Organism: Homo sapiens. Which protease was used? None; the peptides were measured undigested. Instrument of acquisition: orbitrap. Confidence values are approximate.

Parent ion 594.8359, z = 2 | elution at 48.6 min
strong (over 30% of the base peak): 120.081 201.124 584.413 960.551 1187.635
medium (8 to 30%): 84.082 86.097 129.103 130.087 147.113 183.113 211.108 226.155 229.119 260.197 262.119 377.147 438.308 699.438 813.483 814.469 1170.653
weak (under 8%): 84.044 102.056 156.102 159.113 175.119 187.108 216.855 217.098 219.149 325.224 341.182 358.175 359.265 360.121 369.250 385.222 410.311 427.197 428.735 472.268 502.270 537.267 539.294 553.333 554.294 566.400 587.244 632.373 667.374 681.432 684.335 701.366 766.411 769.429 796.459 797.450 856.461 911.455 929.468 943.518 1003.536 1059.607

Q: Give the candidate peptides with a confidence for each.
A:
1. EVFNDPKVLK (confidence 99%)

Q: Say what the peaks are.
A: 84.044 is immonium E-H2O | 84.082 is immonium K-NH3 | 86.097 is immonium L/I | 102.056 is a1 | 120.081 is immonium F | 129.103 is y1-H2O | 130.087 is y1-NH3 | 147.113 is y1 | 201.124 is a2 | 211.108 is b2-H2O | 226.155 is internal PK | 229.119 is b2 | 260.197 is y2 | 262.119 is internal FN | 325.224 is internal PKV | 341.182 is internal DPK | 358.175 is b3-H2O | 359.265 is y3 | 377.147 is internal FND | 438.308 is internal PKVL | 472.268 is y8-NH3²⁺ | 584.413 is y5 | 587.244 is b5-H2O | 681.432 is y6-H2O | 699.438 is y6 | 796.459 is y7-NH3 | 813.483 is y7 | 911.455 is b8-H2O | 929.468 is b8 | 943.518 is y8-NH3 | 960.551 is y8

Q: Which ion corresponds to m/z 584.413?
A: m/z 584.413 is y5: the last 5 residues (PKVLK), charge 1+.

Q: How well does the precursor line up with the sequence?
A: The expected m/z is 594.8348, making the error +1.9 ppm.

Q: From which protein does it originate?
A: Laminin subunit gamma-1 (LAMC1, P11047), residues 262 to 271.